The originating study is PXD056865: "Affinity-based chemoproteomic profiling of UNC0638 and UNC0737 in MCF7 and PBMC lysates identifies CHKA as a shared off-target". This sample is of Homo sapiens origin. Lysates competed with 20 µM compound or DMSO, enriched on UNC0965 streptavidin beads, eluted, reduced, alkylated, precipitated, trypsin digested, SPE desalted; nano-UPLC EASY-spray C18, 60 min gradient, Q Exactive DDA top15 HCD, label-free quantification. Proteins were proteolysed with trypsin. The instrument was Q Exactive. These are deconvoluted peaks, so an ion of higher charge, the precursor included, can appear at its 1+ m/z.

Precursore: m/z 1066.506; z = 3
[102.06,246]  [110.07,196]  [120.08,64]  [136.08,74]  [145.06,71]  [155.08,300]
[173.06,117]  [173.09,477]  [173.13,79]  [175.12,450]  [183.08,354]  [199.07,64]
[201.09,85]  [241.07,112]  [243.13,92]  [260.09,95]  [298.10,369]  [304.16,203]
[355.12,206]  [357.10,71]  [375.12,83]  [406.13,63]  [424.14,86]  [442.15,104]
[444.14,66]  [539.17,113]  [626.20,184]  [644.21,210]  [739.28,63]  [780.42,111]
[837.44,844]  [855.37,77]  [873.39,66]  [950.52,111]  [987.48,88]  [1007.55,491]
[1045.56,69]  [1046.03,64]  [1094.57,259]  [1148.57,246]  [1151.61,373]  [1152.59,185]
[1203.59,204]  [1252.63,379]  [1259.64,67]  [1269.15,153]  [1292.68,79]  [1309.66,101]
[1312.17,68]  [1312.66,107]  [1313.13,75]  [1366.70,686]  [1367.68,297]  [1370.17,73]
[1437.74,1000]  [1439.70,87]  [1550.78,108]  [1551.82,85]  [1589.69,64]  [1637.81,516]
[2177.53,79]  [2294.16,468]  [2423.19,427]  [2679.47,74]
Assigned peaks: 102.06 (a1); 110.07 (imm(H)); 120.08 (imm(F)); 136.08 (imm(Y)); 145.06 (int. GS); 173.06 (int. DG); 173.09 (a2); 175.12 (y1); 183.08 (b2-H2O); 201.09 (b2); 241.07 (int. CH); 243.13 (int. LE); 260.09 (int. DGS); 298.10 (b3-H2O); 304.16 (y2); 355.12 (b4-H2O); 375.12 (int. DGSD); 442.15 (b5-H2O); 644.21 (b7-H2O); 780.42 (y6); 837.44 (y7); 950.52 (y8); 987.48 (y20-NH3²⁺); 1007.55 (y9); 1045.56 (y21²⁺); 1094.57 (y10); 1151.61 (y11); 1203.59 (y24-NH3²⁺); 1252.63 (y12); 1259.64 (y25-H2O²⁺); 1309.66 (y13); 1312.17 (y26²⁺); 1366.70 (y14); 1437.74 (y15); 2294.16 (y23); 2423.19 (y24)
First choice: EADGSDSLEGFVLCHSIAGGTGSGLGSYLLER (prob. 99%)
Modifications: none
Chemical formula: C136H213N37O50S
Monoisotopic mass: 3196.4983 Da
Matched intensity: 73%
Backbone bonds with an ion: 17 of 31
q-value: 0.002
Measured neutral mass: 3196.496 Da
Stretches of unproven order: E1-A2, D3-D6, S7-L8, G10-F11, V12-I17, S27-L30